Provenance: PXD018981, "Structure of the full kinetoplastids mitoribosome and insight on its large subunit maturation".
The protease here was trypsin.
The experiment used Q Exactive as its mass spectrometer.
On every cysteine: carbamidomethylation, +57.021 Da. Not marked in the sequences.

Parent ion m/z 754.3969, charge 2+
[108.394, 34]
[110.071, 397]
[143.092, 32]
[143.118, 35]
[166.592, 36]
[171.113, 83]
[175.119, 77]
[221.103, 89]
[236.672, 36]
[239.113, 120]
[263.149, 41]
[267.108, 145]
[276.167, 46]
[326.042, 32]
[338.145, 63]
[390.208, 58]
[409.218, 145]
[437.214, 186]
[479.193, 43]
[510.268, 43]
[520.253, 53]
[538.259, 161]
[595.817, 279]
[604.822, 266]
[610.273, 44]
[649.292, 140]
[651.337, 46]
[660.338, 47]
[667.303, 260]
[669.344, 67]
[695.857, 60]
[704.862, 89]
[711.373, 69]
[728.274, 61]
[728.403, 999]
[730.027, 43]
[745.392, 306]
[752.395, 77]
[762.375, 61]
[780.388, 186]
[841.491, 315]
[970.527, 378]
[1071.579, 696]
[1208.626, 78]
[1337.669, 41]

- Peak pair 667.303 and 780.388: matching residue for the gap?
  The spacing comes out at 113.085. That corresponds to leucine or isoleucine (L/I), residue mass 113.084.

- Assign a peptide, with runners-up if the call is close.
  VAEHTEIPLQNTR - almost certain, 99%

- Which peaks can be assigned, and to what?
  175.119 y(1)
276.167 y(2)
390.208 y(3)
728.403 y(6)
841.491 y(7)
970.527 y(8)
1071.579 y(9)
1208.626 y(10)
604.822 y(10) 2+
1337.669 y(11)
669.344 y(11) 2+
704.862 y(12) 2+
171.113 b(2)
437.214 b(4)
538.259 b(5)
667.303 b(6)
780.388 b(7)
711.373 y(6)-NH3
595.817 y(10)-H2O 2+
660.338 y(11)-H2O 2+
695.857 y(12)-H2O 2+
520.253 b(5)-H2O
649.292 b(6)-H2O
762.375 b(7)-H2O
143.118 a(2)
409.218 a(4)
510.268 a(5)
752.395 a(7)
745.392 parent-H2O 2+
221.103 internal HT-H2O
239.113 internal HT
267.108 internal EH
338.145 internal AEH
110.071 H immonium

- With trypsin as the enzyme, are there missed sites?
  None were missed.